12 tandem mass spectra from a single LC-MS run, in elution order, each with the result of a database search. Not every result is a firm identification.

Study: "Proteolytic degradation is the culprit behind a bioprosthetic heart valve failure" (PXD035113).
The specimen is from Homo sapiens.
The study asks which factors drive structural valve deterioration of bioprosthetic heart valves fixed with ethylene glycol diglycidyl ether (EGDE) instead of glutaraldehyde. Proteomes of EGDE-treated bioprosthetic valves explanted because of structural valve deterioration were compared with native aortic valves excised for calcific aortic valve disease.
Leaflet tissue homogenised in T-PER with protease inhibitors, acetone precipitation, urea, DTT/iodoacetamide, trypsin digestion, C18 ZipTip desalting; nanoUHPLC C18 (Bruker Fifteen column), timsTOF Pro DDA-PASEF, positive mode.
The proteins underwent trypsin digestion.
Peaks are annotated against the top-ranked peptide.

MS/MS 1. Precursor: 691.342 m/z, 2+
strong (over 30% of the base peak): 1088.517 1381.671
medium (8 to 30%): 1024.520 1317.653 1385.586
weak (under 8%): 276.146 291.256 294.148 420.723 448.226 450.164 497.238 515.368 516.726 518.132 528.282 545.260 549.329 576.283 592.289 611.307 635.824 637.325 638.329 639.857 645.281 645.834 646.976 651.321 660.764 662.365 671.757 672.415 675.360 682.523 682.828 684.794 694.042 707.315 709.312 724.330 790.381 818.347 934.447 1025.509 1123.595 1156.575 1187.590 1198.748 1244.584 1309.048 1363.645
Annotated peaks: 592.289 [y6] | 707.315 [y7 +D] | 934.447 [y9 +QV] | 1088.517 [y11 +PG] | 1187.590 [y12 +V] | 1244.584 [y13 +G] | 448.226 [b5] | 576.283 [b6 +Q] | 675.360 [b7 +V] | 790.381 [b8 +D] | 1024.520 [y11-CH4SO] | 276.146 [b3-H2O] | 682.828 [precursor-NH3^2] | 1381.671 [precursor] | 497.238 [internal PGQVD]
What it could be:
- HGVPGQVDAAM[Oxidation]AGR (prob. 0.90)
Modifications: oxidation on M11
Formula: C56H92N20O19S
From protein: Vitronectin (VTN, P04004)
Protein positions: 340-353
Taxon: Homo sapiens
Peptide ends: one end was not made by the enzyme
Order not shown by the fragments: P4-G5, A9-R14

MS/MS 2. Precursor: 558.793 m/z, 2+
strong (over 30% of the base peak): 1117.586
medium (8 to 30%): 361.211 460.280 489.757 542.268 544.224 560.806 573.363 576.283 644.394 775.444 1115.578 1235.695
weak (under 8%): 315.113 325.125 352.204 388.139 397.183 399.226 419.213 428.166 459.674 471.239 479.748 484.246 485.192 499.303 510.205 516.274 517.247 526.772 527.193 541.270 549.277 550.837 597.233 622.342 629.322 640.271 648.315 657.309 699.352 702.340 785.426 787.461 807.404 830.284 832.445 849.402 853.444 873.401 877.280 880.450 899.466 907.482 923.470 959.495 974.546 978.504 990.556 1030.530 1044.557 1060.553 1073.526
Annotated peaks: 361.211 [y3 +DVK] | 460.280 [y4 +V] | 573.363 [y5 +I] | 644.394 [y6 +A] | 775.444 [y7 +M] | 544.224 [b6] | 657.309 [b7 +I] | 959.495 [y9-NH3] | 1030.530 [y10-NH3] | 527.193 [b6-NH3] | 640.271 [b7-NH3] | 399.226 [internal AIVD]
What it could be:
- S[Dehydrated]ASNMAIVDVK (prob. 0.85)
- anything else (prob. 0.15)
Modifications: dehydration on S1
Formula: C47H81N13O16S
From protein: Alpha-2-macroglobulin (A2M, P01023)
Protein positions: 1374-1384
Taxon: Homo sapiens
Order not shown by the fragments: S1-N4, D9-K11

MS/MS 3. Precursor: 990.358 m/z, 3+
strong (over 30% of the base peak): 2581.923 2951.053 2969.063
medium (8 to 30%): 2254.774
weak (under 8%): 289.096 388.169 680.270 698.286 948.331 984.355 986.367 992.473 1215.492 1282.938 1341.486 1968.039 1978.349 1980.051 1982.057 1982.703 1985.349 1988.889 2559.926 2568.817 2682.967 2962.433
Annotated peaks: 2254.774 [y19] | 2581.923 [y22 +PTE] | 289.096 [b2 +QC[Carbamidomethyl]] | 388.169 [b3 +V] | 1282.938 [y22-NH3^2] | 698.286 [b6-NH3] | 984.355 [precursor-H2O^3] | 2969.063 [precursor]
What it could be:
- QC[Carbamidomethyl]VPTEPC[Carbamidomethyl]EDAEDDC[Carbamidomethyl]GNDFQC[Carbamidomethyl]STGR + a sodium ion in place of a proton (+21.982 Da) (site open) (prob. 0.40)
- anything else (prob. 0.60)

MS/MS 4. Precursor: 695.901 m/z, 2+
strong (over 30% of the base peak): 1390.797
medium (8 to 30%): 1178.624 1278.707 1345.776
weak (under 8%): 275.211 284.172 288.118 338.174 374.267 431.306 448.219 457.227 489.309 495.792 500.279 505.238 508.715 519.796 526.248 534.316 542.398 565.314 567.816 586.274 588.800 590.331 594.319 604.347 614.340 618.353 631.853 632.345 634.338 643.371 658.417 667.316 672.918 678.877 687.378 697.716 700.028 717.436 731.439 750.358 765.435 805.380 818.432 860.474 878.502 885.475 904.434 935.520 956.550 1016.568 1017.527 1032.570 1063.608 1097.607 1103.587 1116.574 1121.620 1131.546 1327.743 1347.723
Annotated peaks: 275.211 [y2 +KK] | 489.309 [y4 +DV] | 618.353 [y5 +E] | 731.439 [y6 +L] | 878.502 [y7 +F] | 1121.620 [y9 +DK] | 1017.527 [b8] | 1116.574 [b9 +V] | 860.474 [y7-H2O] | 885.475 [b7-NH3] | 614.340 [b10-NH3^2] | 687.378 [precursor-NH3^2] | 1390.797 [precursor]
What it could be:
- [Carbamidomethyl]-LVDKFLEDVKK (prob. 0.50)
- LVDK[Carbamidomethyl]FLEDVKK (prob. 0.20)
- anything else (prob. 0.30)

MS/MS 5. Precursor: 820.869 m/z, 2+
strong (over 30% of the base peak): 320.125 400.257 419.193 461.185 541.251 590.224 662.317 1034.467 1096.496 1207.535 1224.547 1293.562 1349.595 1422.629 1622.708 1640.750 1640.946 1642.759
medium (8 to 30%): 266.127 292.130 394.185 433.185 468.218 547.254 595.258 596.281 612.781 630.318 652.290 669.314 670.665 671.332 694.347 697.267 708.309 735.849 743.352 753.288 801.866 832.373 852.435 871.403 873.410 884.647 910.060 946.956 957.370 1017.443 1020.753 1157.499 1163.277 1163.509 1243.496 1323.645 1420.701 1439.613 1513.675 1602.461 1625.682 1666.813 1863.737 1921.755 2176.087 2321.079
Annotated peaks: 468.218 [y4] | 596.281 [y5 +Q] | 743.352 [y6 +F] | 871.403 [y7 +Q] | 1034.467 [y8 +Y] | 1163.509 [y9 +E] | 1349.595 [y10 +W] | 292.130 [b2 +QY] | 1017.443 [y8-NH3] | 461.185 [b3-NH3] | 590.224 [b4-NH3] | 753.288 [b5-NH3]
What it could be:
- QYWEYQFQHQPS (prob. 0.90)
Modifications: none
Formula: C77H97N19O22
From protein: Vitronectin (VTN, P04004)
Protein positions: 278-289
Taxon: Homo sapiens
Peptide ends: one end was not made by the enzyme
Order not shown by the fragments: Q1-Y2, H9-S12

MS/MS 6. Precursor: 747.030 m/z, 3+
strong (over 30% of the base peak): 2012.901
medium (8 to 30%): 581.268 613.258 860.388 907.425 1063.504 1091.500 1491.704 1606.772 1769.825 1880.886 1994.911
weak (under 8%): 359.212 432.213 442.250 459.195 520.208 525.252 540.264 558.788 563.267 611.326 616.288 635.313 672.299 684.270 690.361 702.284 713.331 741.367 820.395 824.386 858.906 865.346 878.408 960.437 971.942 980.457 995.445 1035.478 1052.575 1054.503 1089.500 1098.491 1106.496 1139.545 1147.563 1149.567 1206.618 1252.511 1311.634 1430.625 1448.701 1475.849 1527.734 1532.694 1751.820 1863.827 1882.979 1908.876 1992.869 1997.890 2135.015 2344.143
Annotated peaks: 581.268 [y5] | 820.395 [y8 +GS[Dehydrated]L] | 907.425 [y9 +S] | 1035.478 [y10 +Q] | 1311.634 [y12 +YL] | 1448.701 [y13 +H] | 1606.772 [y15 +GT] | 1769.825 [y16 +Y] | 2012.901 [y18 +DQ] | 1063.504 [y19^2 +I] | 1091.500 [b9] | 563.267 [y5-H2O] | 1532.694 [y14-NH3] | 1751.820 [y16-H2O] | 1880.886 [y17-NH3] | 1994.911 [y18-H2O] | 1054.503 [y19-H2O^2] | 616.288 [b5-NH3] | 1527.734 [b14-H2O] | 878.408 [b17-NH3^2] | 741.367 [precursor-NH3^3]
What it could be:
- LIDQYGTHYLQSGS[Dehydrated]LGGEYR (prob. 0.65)
- LIDQYGTHYLQS[Dehydrated]GSLGGEYR (prob. 0.20)
- anything else (prob. 0.15)
From protein: Complement component C7 (C7, P10643)
Protein positions: 295-314
Taxon: Homo sapiens

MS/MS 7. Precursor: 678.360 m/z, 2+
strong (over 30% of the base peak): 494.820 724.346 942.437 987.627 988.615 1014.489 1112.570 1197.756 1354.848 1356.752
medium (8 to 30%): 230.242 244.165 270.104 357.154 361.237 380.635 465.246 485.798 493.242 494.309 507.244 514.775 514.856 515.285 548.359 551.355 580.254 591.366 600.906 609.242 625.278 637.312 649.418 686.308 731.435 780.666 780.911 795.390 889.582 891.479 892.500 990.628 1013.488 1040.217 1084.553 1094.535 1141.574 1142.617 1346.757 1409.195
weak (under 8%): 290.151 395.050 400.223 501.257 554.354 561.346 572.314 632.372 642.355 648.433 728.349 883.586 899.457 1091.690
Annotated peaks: 244.165 [y2 +PK] | 561.346 [y5 +FAV] | 632.372 [y6 +A] | 731.435 [y7 +V] | 891.479 [y8 +C[Carbamidomethyl]] | 514.775 [y9^2 +H] | 465.246 [b4] | 625.278 [b5 +C[Carbamidomethyl]] | 724.346 [b6 +V] | 795.390 [b7 +A] | 942.437 [b8 +F] | 1013.488 [b9 +A] | 507.244 [b9^2] | 1112.570 [b10 +V] | 1094.535 [b10-H2O] | 290.151 [internal AFA]
What it could be:
- DVLHC[Carbamidomethyl]VAFAVPK (prob. 0.99)
Modifications: carbamidomethylation on C5
Formula: C62H98N16O16S
From protein: Alpha-2-macroglobulin (A2M, P01023)
Protein positions: 82-93
Taxon: Homo sapiens
Peptide ends: one end was not made by the enzyme
Order not shown by the fragments: D1-L3, P11-K12

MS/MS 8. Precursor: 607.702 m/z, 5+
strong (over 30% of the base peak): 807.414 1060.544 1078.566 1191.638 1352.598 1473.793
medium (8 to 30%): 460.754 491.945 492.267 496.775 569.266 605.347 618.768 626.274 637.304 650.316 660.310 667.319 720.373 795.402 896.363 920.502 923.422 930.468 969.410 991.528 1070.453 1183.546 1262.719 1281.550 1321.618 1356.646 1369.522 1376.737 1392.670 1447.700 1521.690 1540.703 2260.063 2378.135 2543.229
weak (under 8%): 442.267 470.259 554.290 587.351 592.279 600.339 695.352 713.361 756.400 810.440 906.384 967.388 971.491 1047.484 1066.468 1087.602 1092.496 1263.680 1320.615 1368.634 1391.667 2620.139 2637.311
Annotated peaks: 492.267 [y4] | 605.347 [y5 +L] | 720.373 [y6 +D] | 807.414 [y7 +S] | 920.502 [y8 +L] | 460.754 [y8^2] | 991.528 [y9 +A] | 1078.566 [y10 +S] | 1191.638 [y11 +L] | 1376.737 [y13 +NA] | 1473.793 [y14 +P] | 470.259 [b5] | 756.400 [b8 +TNA] | 650.316 [b13^2] | 2543.229 [b25] | 1060.544 [y10-H2O] | 442.267 [a5]
What it could be:
- VADALTNAVAHVDDM[Oxidation]PNALSALSDLHAHK plus a sodium ion in place of a proton (+21.982 Da), site not determined (prob. 0.40)
- anything else (prob. 0.60)

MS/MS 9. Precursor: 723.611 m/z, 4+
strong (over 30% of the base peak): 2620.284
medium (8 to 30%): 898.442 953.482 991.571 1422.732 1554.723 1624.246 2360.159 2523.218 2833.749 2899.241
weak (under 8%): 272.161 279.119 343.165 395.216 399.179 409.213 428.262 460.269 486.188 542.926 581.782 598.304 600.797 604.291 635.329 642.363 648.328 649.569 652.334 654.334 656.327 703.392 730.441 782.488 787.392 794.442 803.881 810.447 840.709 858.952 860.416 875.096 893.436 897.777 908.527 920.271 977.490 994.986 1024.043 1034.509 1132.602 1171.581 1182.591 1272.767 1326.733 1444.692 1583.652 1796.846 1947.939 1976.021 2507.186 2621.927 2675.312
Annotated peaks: 654.334 [y5] | 953.482 [y8 +EGL] | 2360.159 [y20] | 787.392 [y20^3] | 2523.218 [y21 +Y] | 2620.284 [y22 +P] | 897.777 [y23^3 +A] | 272.161 [b3 +SLA] | 1034.509 [b18^2] | 1171.581 [y20-H2O^2]
What it could be:
- SLAPYAQDTQEKLN[Deamidated]HQLEGLTFQMK (prob. 0.30)
- SLAPYAQDTQEKLNHQ[Deamidated]LEGLTFQMK (prob. 0.15)
- SLAPYAQ[Deamidated]DTQEKLNHQLEGLTFQMK (prob. 0.15)
- SLAPYAQDTQ[Deamidated]EKLNHQLEGLTFQMK (prob. 0.10)
- anything else (prob. 0.30)

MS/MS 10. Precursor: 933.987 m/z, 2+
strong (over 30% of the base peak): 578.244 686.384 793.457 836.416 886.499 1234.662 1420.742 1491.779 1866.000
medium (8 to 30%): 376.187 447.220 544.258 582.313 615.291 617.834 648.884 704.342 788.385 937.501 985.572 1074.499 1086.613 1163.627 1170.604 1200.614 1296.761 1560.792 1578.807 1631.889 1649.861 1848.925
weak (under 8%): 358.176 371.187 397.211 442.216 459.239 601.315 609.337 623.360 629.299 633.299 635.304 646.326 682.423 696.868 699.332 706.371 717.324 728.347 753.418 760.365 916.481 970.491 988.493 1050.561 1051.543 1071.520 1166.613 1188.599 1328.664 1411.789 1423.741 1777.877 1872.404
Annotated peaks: 376.187 [y4] | 447.220 [y5 +A] | 633.299 [y6 +W] | 704.342 [y7 +A] | 1074.499 [y10 +PC[Carbamidomethyl]L] | 623.360 [b6] | 793.457 [b8 +GL] | 1163.627 [b11 +PC[Carbamidomethyl]L] | 582.313 [b11^2] | 1234.662 [b12 +A] | 617.834 [b12^2] | 1420.742 [b13 +W] | 1491.779 [b14 +A] | 1578.807 [b15 +S] | 1649.861 [b16 +A] | 358.176 [y4-H2O] | 615.291 [y6-H2O] | 1560.792 [b15-H2O] | 699.332 [internal PC[Carbamidomethyl]LAWA]
What it could be:
- LAVTTHGLPC[Carbamidomethyl]LAWASAQA (prob. 0.90)
Modifications: carbamidomethylation on C10
Formula: C83H131N23O24S
From protein: Prothrombin (F2, P00734)
Protein positions: 225-242
Taxon: Homo sapiens
Peptide ends: one end was not made by the enzyme
Order not shown by the fragments: L1-H6, G7-L8, P9-L11, Q17-A18

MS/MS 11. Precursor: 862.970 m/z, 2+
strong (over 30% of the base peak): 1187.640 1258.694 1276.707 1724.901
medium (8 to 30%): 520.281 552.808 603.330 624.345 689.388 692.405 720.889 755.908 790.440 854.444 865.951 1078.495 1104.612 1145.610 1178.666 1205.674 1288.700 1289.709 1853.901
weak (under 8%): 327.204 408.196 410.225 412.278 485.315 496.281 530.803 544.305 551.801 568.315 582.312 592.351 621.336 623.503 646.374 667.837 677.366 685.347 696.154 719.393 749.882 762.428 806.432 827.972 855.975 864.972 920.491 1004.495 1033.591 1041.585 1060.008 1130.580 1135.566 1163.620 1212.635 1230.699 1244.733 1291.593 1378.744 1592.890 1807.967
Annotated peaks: none
What it could be: no reliable match

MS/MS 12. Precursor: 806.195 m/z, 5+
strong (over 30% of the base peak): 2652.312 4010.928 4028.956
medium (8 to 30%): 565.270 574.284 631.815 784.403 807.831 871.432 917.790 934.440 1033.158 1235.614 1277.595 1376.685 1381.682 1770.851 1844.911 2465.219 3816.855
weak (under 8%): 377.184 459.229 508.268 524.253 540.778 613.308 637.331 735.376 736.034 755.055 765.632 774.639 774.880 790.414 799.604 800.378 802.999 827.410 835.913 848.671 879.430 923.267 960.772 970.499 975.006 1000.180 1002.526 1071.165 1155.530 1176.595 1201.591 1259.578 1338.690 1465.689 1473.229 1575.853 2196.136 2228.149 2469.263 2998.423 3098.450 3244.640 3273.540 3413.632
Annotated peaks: 377.184 [y3 +SDR] | 524.253 [y4 +F] | 637.331 [y5 +L] | 784.403 [y6 +F] | 871.432 [y7 +S] | 970.499 [y8 +V] | 1235.614 [y10 +HQ] | 735.376 [y18^3] | 2652.312 [y21 +WDF] | 917.790 [y22^3 +V] | 459.229 [b8^2] | 565.270 [b10^2 +PD] | 540.778 [y9-H2O^2]
What it could be:
- N[Ammonia-loss]PQTHLKDPDM[Oxidation]VWDFWSLRPESLHQVSFLFSDR (prob. 0.15)
- NPQ[Ammonia-loss]THLKDPDM[Oxidation]VWDFWSLRPESLHQVSFLFSDR (prob. 0.10)
- anything else (prob. 0.75)